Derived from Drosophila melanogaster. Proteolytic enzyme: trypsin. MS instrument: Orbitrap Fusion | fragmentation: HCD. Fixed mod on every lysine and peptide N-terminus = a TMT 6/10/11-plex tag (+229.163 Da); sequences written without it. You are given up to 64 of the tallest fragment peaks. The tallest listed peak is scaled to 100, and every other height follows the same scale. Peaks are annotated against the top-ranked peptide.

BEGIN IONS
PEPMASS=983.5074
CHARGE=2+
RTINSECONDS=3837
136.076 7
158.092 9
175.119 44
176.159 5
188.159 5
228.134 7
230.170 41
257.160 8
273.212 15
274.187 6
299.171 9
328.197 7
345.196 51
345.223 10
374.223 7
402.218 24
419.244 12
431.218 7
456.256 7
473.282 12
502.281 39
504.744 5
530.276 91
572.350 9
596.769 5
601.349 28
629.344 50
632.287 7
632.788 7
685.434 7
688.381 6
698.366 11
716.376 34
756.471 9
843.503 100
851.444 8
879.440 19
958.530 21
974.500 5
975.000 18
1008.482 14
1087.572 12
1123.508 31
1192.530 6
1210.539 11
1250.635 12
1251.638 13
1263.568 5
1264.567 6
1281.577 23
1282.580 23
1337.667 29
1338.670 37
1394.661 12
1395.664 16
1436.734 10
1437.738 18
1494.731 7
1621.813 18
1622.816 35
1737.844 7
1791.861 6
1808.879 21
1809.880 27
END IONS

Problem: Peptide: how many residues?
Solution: 16 amino acid residues.

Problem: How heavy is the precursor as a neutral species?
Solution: The calculation (m/z − 1.00728) × 2 returns 1965.000 Da.

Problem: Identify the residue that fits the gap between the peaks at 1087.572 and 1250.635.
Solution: With a residue mass of 163.063, tyrosine (Y) matches the gap of 163.063.

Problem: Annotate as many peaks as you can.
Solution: 136.076: Y immonium; 158.092: y1-NH3; 175.119: y1; 228.134: internal QV; 230.170: cleaved tag; 257.160: y2-NH3; 274.187: y2; 299.171: internal VQA; 328.197: y3-NH3; 345.196: b1; 345.223: y3; 374.223: a2; 402.218: b2; 456.256: y4-NH3; 473.282: y4; 502.281: a3; 530.276: b3; 572.350: y5; 601.349: a4; 629.344: b4; 685.434: y6; 688.381: a5; 698.366: b5-H2O; 716.376: b5; 756.471: y7; 843.503: y8; 851.444: a6; 879.440: b6; 958.530: y9; 974.500: parent-H2O++; 975.000: parent-NH3++; 1008.482: b7; 1087.572: y10; 1123.508: b8; 1192.530: b9-H2O; 1210.539: b9; 1250.635: y11; 1251.638: y11 isotope; 1263.568: b10-H2O; 1264.567: b10-H2O isotope; 1281.577: b10; 1282.580: b10 isotope; 1337.667: y12; 1338.670: y12 isotope; 1394.661: b11; 1395.664: b11 isotope; 1436.734: y13; 1437.738: y13 isotope

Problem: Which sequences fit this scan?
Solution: DGQVSYEDSALVQAVR
How sure: 99%

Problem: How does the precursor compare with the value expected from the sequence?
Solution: The computed m/z is 983.5076; the error is therefore -0.2 ppm.

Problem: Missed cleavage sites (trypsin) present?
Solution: There are none.

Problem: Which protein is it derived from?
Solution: von Willebrand factor A domain-containing protein 8 (c12.2, M9PHH0), residues 818 to 833; the same sequence is also encoded elsewhere (other genes: 1).